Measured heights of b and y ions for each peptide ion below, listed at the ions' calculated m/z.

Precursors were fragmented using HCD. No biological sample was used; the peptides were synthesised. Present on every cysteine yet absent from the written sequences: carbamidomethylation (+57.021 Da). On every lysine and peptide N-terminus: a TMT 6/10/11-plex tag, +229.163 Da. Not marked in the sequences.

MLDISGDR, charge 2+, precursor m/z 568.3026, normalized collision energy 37
- 175.12 : 0.740 "y1"
- 290.15 : 0.020 "y2"
- 347.17 : 0.030 "y3"
- 361.21 : 0.250 "b1"
- 434.20 : 0.080 "y4"
- 474.29 : 0.130 "b2"
- 547.28 : 0.800 "y5"
- 589.32 : 1.000 "b3"
- 662.31 : 0.110 "y6"
- 702.41 : 0.190 "b4"
- 775.39 : 0.180 "y7"
- 789.44 : 0.130 "b5"
- 846.46 : 0.060 "b6"
- 961.49 : 0.340 "b7"

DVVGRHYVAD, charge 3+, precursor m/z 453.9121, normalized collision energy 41
- 134.04 : 0.320 "y1"
- 205.08 : 0.190 "y2"
- 345.20 : 0.230 "b1"
- 378.73 : 1.000 "b5++"
- 444.27 : 0.260 "b2"
- 447.26 : 0.900 "b6++"
- 528.79 : 0.400 "b7++"
- 543.33 : 0.120 "b3"
- 578.33 : 0.040 "b8++"
- 600.36 : 0.100 "b4"
- 756.46 : 0.160 "b5"
- 893.52 : 0.010 "b6"

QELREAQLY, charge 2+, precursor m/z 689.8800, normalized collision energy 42
- 182.08 : 0.200 "y1"
- 295.17 : 0.070 "y2"
- 358.23 : 0.390 "b1"
- 378.73 : 0.180 "b4++"
- 443.25 : 0.130 "b5++"
- 478.77 : 0.080 "b6++"
- 487.27 : 1.000 "b2"
- 542.80 : 0.190 "b7++"
- 599.34 : 0.110 "b8++"
- 600.36 : 0.440 "b3"
- 756.46 : 0.020 "b4"
- 779.40 : 0.060 "y6"
- 885.50 : 0.030 "b5"
- 892.49 : 0.340 "y7"
- 956.54 : 0.120 "b6"
- 1021.53 : 0.090 "y8"
- 1084.59 : 0.030 "b7"

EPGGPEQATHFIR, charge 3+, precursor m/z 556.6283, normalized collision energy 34
- 175.12 : 0.160 "y1"
- 286.67 : 0.120 "y4++"
- 288.20 : 0.060 "y2"
- 337.19 : 0.070 "y5++"
- 359.21 : 0.240 "b1"
- 372.71 : 0.050 "y6++"
- 435.27 : 0.160 "y3"
- 436.74 : 0.020 "y7++"
- 513.29 : 0.120 "b3"
- 549.79 : 0.040 "y9++"
- 570.31 : 1.000 "b4"
- 572.33 : 0.230 "y4"
- 578.30 : 0.030 "y10++"
- 617.31 : 0.020 "b10++"
- 655.34 : 0.090 "y12++"
- 667.36 : 0.020 "b5"
- 673.38 : 0.270 "y5"
- 690.84 : 0.010 "b11++"
- 744.42 : 0.280 "y6"
- 796.40 : 0.210 "b6"
- 872.47 : 0.150 "y7"
- 924.46 : 0.050 "b7"
- 995.50 : 0.030 "b8"
- 1001.52 : 0.060 "y8"
- 1096.55 : 0.020 "b9"

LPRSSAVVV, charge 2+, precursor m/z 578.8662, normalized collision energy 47
- 118.09 : 0.100 "y1"
- 217.15 : 0.190 "y2"
- 342.22 : 0.040 "b4++"
- 343.25 : 1.000 "b1"
- 359.22 : 0.140 "y7++"
- 385.74 : 0.300 "b5++"
- 421.26 : 0.450 "b6++"
- 470.79 : 0.180 "b7++"
- 520.33 : 0.050 "b8++"
- 596.41 : 0.020 "b3"
- 717.43 : 0.020 "y7"
- 770.47 : 0.070 "b5"
- 814.48 : 0.210 "y8"
- 841.51 : 0.200 "b6"
- 940.58 : 0.060 "b7"

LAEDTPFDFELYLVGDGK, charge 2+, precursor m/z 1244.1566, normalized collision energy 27
- 343.25 : 0.120 "b1"
- 376.28 : 0.070 "y1"
- 414.29 : 0.090 "b2"
- 433.30 : 1.000 "y2"
- 543.33 : 0.120 "b3"
- 548.32 : 0.050 "y3"
- 605.35 : 0.380 "y4"
- 658.36 : 0.710 "b4"
- 704.41 : 0.150 "y5"
- 759.41 : 0.340 "b5"
- 817.50 : 0.130 "y6"
- 980.56 : 0.120 "y7"
- 1003.53 : 0.040 "b7"
- 1093.65 : 0.080 "y8"
- 1118.56 : 0.330 "b8"
- 1265.63 : 0.040 "b9"
- 1369.76 : 0.210 "y10"
- 1394.67 : 0.050 "b10"
- 1484.78 : 0.020 "y11"
- 1507.75 : 0.050 "b11"
- 1670.82 : 0.030 "b12"
- 1728.90 : 0.090 "y13"
- 1783.90 : 0.030 "b13"
- 1829.95 : 0.080 "y14"
- 1882.97 : 0.040 "b14"

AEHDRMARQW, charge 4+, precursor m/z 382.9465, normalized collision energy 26
- 205.10 : 0.060 "y1"
- 280.15 : 0.130 "b5+++"
- 284.16 : 0.150 "b3++"
- 301.21 : 0.450 "b1"
- 341.67 : 0.080 "b4++"
- 367.18 : 0.430 "y8+++"
- 399.54 : 0.230 "b8+++"
- 419.72 : 0.040 "b5++"
- 424.22 : 0.200 "y6++"
- 430.25 : 0.750 "b2"
- 442.23 : 0.140 "b9+++"
- 481.73 : 1.000 "y7++"
- 489.26 : 0.050 "y3"
- 550.26 : 0.470 "y8++"
- 560.29 : 0.070 "y4"
- 598.81 : 0.080 "b8++"
- 614.79 : 0.060 "y9++"
- 682.34 : 0.040 "b4"
- 691.33 : 0.070 "y5"

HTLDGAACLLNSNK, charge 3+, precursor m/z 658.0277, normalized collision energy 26
- 291.18 : 0.020 "b3++"
- 346.20 : 0.050 "y4++"
- 348.70 : 0.010 "b4++"
- 367.23 : 0.020 "b1"
- 376.28 : 0.180 "y1"
- 377.21 : 0.090 "b5++"
- 402.74 : 0.040 "y5++"
- 412.73 : 0.230 "b6++"
- 448.25 : 0.300 "b7++"
- 459.28 : 0.010 "y6++"
- 468.28 : 0.010 "b2"
- 490.32 : 0.280 "y2"
- 528.26 : 1.000 "b8++"
- 539.30 : 0.440 "y7++"
- 577.35 : 0.500 "y3"
- 581.36 : 0.040 "b3"
- 584.80 : 0.470 "b9++"
- 641.34 : 0.140 "b10++"
- 691.39 : 0.950 "y4"
- 696.39 : 0.060 "b4"
- 698.37 : 0.080 "b11++"
- 741.88 : 0.080 "b12++"
- 753.41 : 0.030 "b5"
- 804.48 : 0.350 "y5"
- 824.45 : 0.130 "b6"
- 895.48 : 0.320 "b7"
- 917.56 : 0.080 "y6"
- 1055.51 : 0.180 "b8"
- 1077.59 : 0.050 "y7"
- 1168.60 : 0.160 "b9"
- 1281.68 : 0.070 "b10"